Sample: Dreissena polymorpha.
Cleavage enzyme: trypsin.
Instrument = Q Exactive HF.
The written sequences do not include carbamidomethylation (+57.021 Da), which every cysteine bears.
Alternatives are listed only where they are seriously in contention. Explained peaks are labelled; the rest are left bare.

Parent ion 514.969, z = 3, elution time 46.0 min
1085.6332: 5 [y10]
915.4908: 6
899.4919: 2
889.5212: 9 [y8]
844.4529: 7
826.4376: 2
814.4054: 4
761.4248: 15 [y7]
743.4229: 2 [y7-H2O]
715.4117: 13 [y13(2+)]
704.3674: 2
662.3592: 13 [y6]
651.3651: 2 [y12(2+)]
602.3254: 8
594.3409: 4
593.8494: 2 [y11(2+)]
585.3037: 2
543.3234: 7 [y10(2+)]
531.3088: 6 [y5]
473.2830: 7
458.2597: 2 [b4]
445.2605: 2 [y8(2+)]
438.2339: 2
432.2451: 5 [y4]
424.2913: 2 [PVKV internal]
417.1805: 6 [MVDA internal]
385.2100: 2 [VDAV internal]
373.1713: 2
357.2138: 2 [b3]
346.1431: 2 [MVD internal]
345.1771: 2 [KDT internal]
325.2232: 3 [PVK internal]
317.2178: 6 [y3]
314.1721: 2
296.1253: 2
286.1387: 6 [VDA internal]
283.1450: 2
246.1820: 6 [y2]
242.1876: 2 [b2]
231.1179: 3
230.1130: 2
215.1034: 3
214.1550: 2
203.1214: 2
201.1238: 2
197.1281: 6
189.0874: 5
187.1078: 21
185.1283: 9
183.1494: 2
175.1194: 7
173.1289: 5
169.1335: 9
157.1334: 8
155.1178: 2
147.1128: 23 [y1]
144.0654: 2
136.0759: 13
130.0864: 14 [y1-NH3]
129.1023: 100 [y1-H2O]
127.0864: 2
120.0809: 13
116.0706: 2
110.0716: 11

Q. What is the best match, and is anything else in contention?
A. LKDTPVKVMVDAVK
Confidence: confident
Probably co-isolated: LAELEGQLR [z=2] - y1 175.12, b2 185.13, b3 314.17, y4 473.28, y5 602.33, y7 844.45, y8 915.49